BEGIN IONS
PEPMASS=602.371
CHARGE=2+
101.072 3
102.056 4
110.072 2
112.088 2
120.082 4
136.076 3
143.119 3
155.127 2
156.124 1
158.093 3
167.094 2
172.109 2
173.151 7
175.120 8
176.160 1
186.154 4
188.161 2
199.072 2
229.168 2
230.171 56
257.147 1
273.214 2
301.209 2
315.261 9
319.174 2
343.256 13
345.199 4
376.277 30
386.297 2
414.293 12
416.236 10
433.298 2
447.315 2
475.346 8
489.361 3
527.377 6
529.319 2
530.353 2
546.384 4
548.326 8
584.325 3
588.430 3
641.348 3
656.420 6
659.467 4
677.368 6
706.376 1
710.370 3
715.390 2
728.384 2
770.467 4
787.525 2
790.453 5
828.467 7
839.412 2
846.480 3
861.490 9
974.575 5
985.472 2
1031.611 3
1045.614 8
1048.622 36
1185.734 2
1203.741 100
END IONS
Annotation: 376.277 [y1+ +K[TMT6plex]], 433.298 [y2+ +G], 548.326 [y3+ +D], 677.368 [y4+ +E], 790.453 [y5+ +I], 861.490 [y6+ +A], 343.256 [b1+ +[TMT6plex]-I], 414.293 [b2+ +A], 527.377 [b3+ +I], 656.420 [b4+ +E], 828.467 [b6+ +DG], 315.261 [a1+], 386.297 [a2+], 1203.741 [prec+], 102.056 [imm E], 230.171 [whole tag]
Peptide: [TMT6plex]-IAIEDGK[TMT6plex]
P(correct): 50%
Not ruled out: [TMT6plex]-LALEGDK[TMT6plex] (prob. 35%); none of these (prob. 15%)
Measured neutral mass: 1202.727 Da

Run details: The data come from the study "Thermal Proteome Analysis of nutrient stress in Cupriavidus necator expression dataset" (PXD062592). Sample origin: Cupriavidus necator H16. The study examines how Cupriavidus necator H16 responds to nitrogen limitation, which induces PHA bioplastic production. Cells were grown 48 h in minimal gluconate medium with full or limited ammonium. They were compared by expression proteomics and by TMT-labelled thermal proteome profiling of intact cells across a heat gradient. The sample: strain: H16; material: cells. The enzyme used for digestion was trypsin. The mass spectrometer was Q Exactive. The software merged each recognised isotope cluster into one peak at charge 1.